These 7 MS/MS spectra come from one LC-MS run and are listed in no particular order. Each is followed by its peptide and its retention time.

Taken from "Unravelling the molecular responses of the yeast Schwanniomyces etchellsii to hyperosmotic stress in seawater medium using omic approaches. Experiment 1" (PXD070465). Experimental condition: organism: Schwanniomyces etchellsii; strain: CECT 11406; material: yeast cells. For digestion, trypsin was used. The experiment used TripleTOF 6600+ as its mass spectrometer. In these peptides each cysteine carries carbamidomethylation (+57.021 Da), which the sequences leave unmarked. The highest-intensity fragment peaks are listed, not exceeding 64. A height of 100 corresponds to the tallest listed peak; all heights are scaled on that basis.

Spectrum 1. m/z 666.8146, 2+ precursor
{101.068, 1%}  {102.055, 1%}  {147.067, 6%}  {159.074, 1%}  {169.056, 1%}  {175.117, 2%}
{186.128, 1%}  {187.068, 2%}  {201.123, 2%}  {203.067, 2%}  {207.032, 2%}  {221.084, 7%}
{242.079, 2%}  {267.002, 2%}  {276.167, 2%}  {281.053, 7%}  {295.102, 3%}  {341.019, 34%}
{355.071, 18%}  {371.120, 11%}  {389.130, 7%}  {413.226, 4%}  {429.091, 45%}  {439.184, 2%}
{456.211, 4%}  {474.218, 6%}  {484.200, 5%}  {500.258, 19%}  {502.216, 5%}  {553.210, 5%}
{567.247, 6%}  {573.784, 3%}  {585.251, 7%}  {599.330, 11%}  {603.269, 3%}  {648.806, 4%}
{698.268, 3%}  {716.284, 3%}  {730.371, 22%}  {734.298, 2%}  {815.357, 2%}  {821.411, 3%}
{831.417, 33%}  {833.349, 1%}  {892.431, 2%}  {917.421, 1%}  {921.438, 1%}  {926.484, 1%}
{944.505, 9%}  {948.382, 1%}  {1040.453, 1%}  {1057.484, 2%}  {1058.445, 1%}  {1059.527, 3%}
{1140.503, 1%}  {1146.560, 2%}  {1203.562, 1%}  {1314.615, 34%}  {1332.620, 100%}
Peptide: EGSDLTMVSHTR - 99%
Fragment assignments:
m/z 102.055: a1
m/z 159.074: a2
m/z 175.117: y1
m/z 187.068: b2
m/z 276.167: y2
m/z 371.120: b4-H2O
m/z 389.130: b4
m/z 413.226: y3
m/z 474.218: a5
m/z 484.200: b5-H2O
m/z 500.258: y4
m/z 502.216: b5
m/z 573.784: y10++
m/z 585.251: b6-H2O
m/z 599.330: y5
m/z 603.269: b6
m/z 716.284: b7-H2O
m/z 730.371: y6
m/z 734.298: b7
m/z 815.357: b8-H2O
m/z 831.417: y7
m/z 926.484: y8-H2O
m/z 944.505: y8
m/z 1059.527: y9
m/z 1140.503: b11-H2O
m/z 1146.560: y10
m/z 1203.562: y11
m/z 1332.620: precursor
Retention time: 10.2 min

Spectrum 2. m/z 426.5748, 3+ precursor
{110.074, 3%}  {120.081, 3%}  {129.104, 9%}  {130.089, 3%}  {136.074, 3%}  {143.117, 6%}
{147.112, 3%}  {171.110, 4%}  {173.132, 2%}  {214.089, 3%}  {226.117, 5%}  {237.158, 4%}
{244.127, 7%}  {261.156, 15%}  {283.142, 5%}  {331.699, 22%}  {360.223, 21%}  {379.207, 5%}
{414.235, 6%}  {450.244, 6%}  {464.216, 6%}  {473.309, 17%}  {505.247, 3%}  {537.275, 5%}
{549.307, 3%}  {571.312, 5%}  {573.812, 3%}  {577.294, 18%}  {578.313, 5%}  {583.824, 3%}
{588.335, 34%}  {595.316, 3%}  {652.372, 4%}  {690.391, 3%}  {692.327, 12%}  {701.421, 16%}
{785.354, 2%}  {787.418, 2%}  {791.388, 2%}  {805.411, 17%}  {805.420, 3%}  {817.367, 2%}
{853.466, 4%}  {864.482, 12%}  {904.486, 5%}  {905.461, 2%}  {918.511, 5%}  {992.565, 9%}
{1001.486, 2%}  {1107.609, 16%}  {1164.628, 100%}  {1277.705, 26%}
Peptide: LGDKYIDLVNK - 99%
Fragment assignments:
m/z 129.104: y1-H2O
m/z 130.089: y1-NH3
m/z 136.074: Imm-Y
m/z 143.117: a2
m/z 147.112: y1
m/z 171.110: b2
m/z 237.158: y4++
m/z 244.127: y2-NH3
m/z 261.156: y2
m/z 360.223: y3
m/z 414.235: b4
m/z 464.216: int GDKY
m/z 473.309: y4
m/z 549.307: a5
m/z 571.312: y5-NH3
m/z 573.812: y10-H2O++
m/z 577.294: b5
m/z 588.335: y5
m/z 690.391: b6
m/z 701.421: y6
m/z 805.411: b7
m/z 864.482: y7
m/z 1107.609: y9
m/z 1164.628: y10
m/z 1277.705: precursor
Retention time: 17.4 min

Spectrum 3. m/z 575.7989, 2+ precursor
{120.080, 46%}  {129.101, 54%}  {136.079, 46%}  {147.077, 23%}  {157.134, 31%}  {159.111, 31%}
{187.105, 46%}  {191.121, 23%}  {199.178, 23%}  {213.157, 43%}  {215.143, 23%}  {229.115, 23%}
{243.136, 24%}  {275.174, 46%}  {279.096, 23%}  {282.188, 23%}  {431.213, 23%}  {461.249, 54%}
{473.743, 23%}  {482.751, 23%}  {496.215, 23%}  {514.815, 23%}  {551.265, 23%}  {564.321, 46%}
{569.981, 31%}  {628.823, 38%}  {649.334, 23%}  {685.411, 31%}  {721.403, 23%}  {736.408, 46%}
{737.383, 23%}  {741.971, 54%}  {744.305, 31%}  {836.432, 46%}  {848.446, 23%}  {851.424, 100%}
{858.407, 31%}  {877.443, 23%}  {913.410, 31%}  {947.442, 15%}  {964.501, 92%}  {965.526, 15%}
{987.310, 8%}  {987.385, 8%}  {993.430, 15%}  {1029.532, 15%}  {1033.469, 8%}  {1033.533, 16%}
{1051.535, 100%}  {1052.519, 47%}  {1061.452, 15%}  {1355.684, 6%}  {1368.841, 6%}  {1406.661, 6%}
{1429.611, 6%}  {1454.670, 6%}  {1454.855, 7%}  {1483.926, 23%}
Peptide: VSQDFIWKQ - 99%
Fragment assignments:
m/z 120.080: Imm-F
m/z 147.077: y1
m/z 159.111: a2
m/z 187.105: b2
m/z 275.174: y2
m/z 461.249: y3
m/z 473.743: y7-H2O++
m/z 482.751: y7++
m/z 721.403: y5
m/z 836.432: y6
m/z 858.407: b7-H2O
m/z 964.501: y7
m/z 1033.533: y8-H2O
m/z 1051.535: y8
Retention time: 20.7 min

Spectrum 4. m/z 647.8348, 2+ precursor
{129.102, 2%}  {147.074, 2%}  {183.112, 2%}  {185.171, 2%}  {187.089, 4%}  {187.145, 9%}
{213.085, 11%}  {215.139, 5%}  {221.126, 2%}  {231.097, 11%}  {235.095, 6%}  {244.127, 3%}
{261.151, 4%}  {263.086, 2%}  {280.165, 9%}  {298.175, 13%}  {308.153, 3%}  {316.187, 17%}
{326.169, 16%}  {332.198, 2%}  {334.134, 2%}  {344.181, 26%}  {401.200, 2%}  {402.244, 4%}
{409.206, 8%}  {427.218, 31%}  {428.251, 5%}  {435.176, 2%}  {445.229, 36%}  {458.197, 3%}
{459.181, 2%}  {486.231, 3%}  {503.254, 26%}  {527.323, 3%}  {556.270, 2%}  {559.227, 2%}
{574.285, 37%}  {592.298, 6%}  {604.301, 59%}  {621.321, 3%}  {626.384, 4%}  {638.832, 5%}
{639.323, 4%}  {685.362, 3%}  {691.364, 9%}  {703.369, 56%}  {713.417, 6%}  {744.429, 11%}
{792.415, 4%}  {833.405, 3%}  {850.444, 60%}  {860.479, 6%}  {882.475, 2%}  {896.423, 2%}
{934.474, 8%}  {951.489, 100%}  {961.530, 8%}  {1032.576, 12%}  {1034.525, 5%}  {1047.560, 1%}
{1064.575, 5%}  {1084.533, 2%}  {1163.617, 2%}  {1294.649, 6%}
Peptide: (+42.01)-STITFVTGNANK - 99%
Fragment assignments:
m/z 129.102: y1-H2O
m/z 187.145: int TI-CO
m/z 213.085: b2-H2O
m/z 215.139: int TI
m/z 231.097: b2
m/z 244.127: y2-NH3
m/z 316.187: a3
m/z 326.169: b3-H2O
m/z 344.181: b3
m/z 427.218: b4-H2O
m/z 445.229: b4
m/z 486.231: y5-NH3
m/z 503.254: y5
m/z 574.285: b5-H2O
m/z 592.298: b5
m/z 604.301: y6
m/z 638.832: precursor-H2O++
m/z 639.323: precursor-NH3++
m/z 685.362: y7-H2O
m/z 691.364: b6
m/z 703.369: y7
m/z 792.415: b7
m/z 833.405: y8-NH3
m/z 850.444: y8
m/z 934.474: y9-NH3
m/z 951.489: y9
m/z 1034.525: b10
m/z 1047.560: y10-NH3
m/z 1064.575: y10
Probably mixed in: MMATFSVVPSPK, 2+, precursor 647.83. Ions: b2 263.086, y4 428.251, b4 435.176, y6 626.384, y7 713.417, y9 961.530, y10 1032.576, y11 1163.617
Retention time: 22.9 min

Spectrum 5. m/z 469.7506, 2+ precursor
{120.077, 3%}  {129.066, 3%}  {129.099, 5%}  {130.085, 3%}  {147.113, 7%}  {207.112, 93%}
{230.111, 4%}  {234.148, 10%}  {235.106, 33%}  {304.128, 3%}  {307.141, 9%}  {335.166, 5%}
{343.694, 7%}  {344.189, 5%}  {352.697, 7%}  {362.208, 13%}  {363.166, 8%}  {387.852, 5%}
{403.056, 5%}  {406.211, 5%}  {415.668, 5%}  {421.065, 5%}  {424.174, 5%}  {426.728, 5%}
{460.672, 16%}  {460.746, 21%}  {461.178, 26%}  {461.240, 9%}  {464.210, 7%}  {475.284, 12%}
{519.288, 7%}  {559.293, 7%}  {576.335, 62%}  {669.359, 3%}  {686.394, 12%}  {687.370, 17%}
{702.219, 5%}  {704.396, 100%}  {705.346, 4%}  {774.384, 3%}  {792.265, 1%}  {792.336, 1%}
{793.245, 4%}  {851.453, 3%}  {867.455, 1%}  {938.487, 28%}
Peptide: SFQTIQSK - 99%
Fragment assignments:
m/z 130.085: y1-NH3
m/z 147.113: y1
m/z 207.112: a2
m/z 230.111: int QT
m/z 234.148: y2
m/z 235.106: b2
m/z 335.166: a3
m/z 343.694: y6-H2O++
m/z 344.189: y3-H2O
m/z 352.697: y6++
m/z 362.208: y3
m/z 363.166: b3
m/z 460.746: precursor-H2O++
m/z 461.240: precursor-NH3++
m/z 464.210: b4
m/z 475.284: y4
m/z 559.293: b5-H2O
m/z 576.335: y5
m/z 686.394: y6-H2O
m/z 687.370: y6-NH3
m/z 704.396: y6
m/z 705.346: b6
m/z 774.384: b7-H2O
m/z 851.453: y7
m/z 938.487: precursor
Retention time: 8.7 min

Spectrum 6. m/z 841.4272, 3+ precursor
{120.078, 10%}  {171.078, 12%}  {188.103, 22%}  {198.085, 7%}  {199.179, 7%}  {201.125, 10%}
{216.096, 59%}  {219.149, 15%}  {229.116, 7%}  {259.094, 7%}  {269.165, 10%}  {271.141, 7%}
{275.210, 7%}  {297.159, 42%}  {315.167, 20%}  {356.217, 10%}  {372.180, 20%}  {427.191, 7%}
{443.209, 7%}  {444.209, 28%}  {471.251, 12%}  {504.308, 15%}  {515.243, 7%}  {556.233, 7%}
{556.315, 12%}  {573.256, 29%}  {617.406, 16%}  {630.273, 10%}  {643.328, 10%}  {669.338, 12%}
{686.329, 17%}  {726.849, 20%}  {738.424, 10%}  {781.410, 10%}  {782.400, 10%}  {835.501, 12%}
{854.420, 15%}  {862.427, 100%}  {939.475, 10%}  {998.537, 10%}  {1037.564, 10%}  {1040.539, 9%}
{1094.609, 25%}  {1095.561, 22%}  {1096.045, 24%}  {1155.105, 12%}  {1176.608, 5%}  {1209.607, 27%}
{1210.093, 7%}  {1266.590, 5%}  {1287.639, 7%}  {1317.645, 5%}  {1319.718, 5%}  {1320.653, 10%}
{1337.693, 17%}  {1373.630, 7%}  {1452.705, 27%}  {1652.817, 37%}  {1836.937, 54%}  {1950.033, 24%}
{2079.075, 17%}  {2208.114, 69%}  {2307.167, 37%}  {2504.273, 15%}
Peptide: NTVEEILASLDQDGSDFALQTKK - 99%
Fragment assignments:
m/z 120.078: Imm-F
m/z 188.103: a2
m/z 198.085: b2-H2O
m/z 201.125: int TV
m/z 216.096: b2
m/z 259.094: int EE
m/z 275.210: y2
m/z 297.159: b3-H2O
m/z 315.167: b3
m/z 356.217: int EIL
m/z 372.180: int EEI
m/z 427.191: b4-NH3
m/z 444.209: b4
m/z 504.308: y4
m/z 556.233: b5-NH3
m/z 573.256: b5
m/z 617.406: y5
m/z 669.338: y12++
m/z 686.329: b6
m/z 726.849: y13++
m/z 781.410: b7-H2O
m/z 782.400: b7-NH3
m/z 835.501: y7
m/z 862.427: y16++
m/z 939.475: b9-H2O
m/z 1037.564: y9
m/z 1095.561: y20-H2O++
m/z 1096.045: y20-NH3++
m/z 1209.607: y11
m/z 1320.653: y12-NH3
m/z 1337.693: y12
m/z 1452.705: y13
m/z 1652.817: y15
m/z 1836.937: y17
m/z 1950.033: y18
m/z 2079.075: y19
m/z 2208.114: y20
m/z 2307.167: y21
Retention time: 38.5 min

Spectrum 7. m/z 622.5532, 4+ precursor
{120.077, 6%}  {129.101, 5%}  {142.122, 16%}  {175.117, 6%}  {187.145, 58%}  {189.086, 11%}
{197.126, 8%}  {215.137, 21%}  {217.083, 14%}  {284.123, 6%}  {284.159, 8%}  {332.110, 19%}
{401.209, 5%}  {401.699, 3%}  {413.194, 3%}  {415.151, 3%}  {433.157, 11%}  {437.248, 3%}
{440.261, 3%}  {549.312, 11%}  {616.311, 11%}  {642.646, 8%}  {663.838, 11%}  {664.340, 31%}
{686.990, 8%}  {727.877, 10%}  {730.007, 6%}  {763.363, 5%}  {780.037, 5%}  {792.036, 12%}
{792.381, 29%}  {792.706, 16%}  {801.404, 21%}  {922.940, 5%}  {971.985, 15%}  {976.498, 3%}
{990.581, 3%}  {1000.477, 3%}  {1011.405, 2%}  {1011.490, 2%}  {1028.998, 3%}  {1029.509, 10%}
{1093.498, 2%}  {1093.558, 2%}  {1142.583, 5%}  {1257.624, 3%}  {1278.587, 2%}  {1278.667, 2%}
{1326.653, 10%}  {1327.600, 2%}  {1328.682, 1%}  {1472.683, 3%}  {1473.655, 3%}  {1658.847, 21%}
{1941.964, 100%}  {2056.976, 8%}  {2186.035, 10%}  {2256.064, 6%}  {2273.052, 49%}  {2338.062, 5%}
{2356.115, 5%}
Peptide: ITSEDPGEGFKPSGGNLHDLNFR - 99%
Fragment assignments:
m/z 175.117: y1
m/z 187.145: a2
m/z 189.086: int TS
m/z 197.126: b2-H2O
m/z 215.137: b2
m/z 217.083: int SE
m/z 284.123: int PGE
m/z 284.159: b3-H2O
m/z 332.110: int SED
m/z 401.209: y6++
m/z 433.157: int TSED
m/z 549.312: y4
m/z 616.311: int PGEGFK
m/z 663.838: y12++
m/z 664.340: y5
m/z 727.877: y13++
m/z 792.036: y22+++
m/z 801.404: y6
m/z 922.940: y17++
m/z 1011.490: y8-NH3
m/z 1028.998: y19++
m/z 1093.498: y20++
m/z 1142.583: y10
m/z 1326.653: y12
m/z 1327.600: b13-H2O
m/z 1658.847: y15
m/z 1941.964: y18
m/z 2056.976: y19
m/z 2186.035: y20
m/z 2256.064: y21-NH3
m/z 2273.052: y21
m/z 2356.115: y22-H2O
Retention time: 19.9 min